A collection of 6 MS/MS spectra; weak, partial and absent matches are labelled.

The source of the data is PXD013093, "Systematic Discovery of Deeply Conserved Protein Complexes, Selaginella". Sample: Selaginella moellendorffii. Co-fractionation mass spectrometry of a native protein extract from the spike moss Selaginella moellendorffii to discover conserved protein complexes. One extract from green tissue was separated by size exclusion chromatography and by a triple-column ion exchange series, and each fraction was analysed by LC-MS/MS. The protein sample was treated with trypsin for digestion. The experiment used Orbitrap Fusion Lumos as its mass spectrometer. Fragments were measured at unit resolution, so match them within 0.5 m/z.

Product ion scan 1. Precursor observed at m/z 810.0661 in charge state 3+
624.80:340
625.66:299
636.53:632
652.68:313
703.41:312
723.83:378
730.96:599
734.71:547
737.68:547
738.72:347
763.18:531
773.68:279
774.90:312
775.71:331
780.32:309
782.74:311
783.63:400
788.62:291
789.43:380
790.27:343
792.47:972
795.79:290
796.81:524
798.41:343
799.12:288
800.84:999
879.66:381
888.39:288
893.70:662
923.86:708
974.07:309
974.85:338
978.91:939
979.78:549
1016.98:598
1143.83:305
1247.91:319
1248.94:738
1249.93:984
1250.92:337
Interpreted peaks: 636.53 [y5]; 737.68 [y6 +T]; 893.70 [y8 +GV]; 1143.83 [y10 +SY]; 923.86 [y17²⁺]; 1016.98 [y18²⁺ +W]; 888.39 [y16²⁺ or b17-H2O²⁺]
Putative peptide: GTTHWAAFDNLASYGVTPVHQR [0.90]

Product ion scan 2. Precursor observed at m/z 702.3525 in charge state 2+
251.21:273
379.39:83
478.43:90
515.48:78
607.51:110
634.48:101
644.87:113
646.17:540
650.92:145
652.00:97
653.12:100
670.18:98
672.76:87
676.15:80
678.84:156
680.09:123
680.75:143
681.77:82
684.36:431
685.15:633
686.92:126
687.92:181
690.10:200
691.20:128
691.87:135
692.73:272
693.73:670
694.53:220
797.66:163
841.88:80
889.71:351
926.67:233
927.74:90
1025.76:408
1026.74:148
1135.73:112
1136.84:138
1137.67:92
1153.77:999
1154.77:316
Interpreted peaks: 634.48 [y6]; 797.66 [y7 +Y]; 926.67 [y8 +E]; 1025.76 [y9 +V]; 1153.77 [y10 +Q]; 646.17 [y11²⁺ +H]; 251.21 [b2 +LH]; 379.39 [b3 +Q]; 478.43 [b4 +V]; 607.51 [b5 +E]; 1135.73 [y10-H2O]; 693.73 [p-H2O²⁺]; 927.74 [y8+i]; 1026.74 [y9+i]; 1154.77 [y10+i]
Putative peptide: LHQVEYAMEGVK [0.99]

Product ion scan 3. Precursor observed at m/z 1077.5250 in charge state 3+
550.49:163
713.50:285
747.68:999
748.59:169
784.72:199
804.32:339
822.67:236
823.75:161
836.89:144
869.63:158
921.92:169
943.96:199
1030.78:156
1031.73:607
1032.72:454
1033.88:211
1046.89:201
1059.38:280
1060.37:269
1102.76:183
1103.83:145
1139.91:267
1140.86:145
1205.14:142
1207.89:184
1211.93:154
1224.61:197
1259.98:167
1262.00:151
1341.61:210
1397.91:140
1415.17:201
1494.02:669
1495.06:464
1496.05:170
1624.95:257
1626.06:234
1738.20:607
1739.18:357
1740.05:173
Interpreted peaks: 550.49 [y4]; 713.50 [y5 +Y]; 784.72 [y6 +A]; 1139.91 [y9 +NQL]; 1494.02 [y13]; 747.68 [y13²⁺]; 804.32 [y14²⁺ +I]; 1205.14 [y22²⁺]; 822.67 [b7]; 1624.95 [b15]; 1738.20 [b16 +I]; 869.63 [b16²⁺]; 1046.89 [b20²⁺]; 1259.98 [b24²⁺]; 1341.61 [b25²⁺ +Y]; 1415.17 [b26²⁺ +F]; 823.75 [b7+i]; 1140.86 [y9+i]; 1495.06 [y13+i]; 1626.06 [b15+i]; 1739.18 [b16+i]
Putative peptide: AFTM(+15.99)LLESAEDTALDIPDAANQLAYFLDR [0.90]

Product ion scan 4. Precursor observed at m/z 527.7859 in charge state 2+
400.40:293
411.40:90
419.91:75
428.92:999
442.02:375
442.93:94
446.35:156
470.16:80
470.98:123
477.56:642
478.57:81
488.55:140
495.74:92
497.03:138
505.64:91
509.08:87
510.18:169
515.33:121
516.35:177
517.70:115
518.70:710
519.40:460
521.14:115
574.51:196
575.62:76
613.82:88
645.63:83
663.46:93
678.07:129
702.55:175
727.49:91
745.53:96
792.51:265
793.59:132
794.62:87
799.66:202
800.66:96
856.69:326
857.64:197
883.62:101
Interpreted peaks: no ion series assigned
Putative peptide: unassigned

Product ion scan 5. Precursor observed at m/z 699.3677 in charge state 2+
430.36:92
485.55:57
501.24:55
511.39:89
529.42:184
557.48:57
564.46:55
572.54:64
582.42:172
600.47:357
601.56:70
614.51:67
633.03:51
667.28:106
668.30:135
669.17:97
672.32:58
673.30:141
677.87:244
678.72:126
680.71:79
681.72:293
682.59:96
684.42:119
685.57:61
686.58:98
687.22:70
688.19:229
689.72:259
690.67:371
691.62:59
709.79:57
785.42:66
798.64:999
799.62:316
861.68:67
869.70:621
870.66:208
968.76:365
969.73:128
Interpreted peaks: 798.64 [y8]; 869.70 [y9 +A]; 968.76 [y10 +V]; 430.36 [b5]; 529.42 [b6 +V]; 600.47 [b7 +A]; 511.39 [b6-H2O]; 582.42 [b7-H2O]; 572.54 [a7]; 690.67 [p-H2O²⁺]; 601.56 [b7+i]; 799.62 [y8+i]; 870.66 [y9+i]; 969.73 [y10+i]
Putative peptide: GSDGLVAPPATDAVK [0.60]

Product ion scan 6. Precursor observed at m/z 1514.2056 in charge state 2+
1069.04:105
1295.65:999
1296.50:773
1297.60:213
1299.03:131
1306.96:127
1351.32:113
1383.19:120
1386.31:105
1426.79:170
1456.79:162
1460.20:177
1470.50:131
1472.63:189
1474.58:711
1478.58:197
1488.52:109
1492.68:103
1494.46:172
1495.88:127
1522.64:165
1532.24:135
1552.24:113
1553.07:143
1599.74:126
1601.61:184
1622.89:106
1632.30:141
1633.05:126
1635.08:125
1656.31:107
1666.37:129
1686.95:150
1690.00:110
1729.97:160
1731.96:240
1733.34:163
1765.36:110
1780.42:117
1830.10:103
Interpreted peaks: no ion series assigned
Putative peptide: no confident match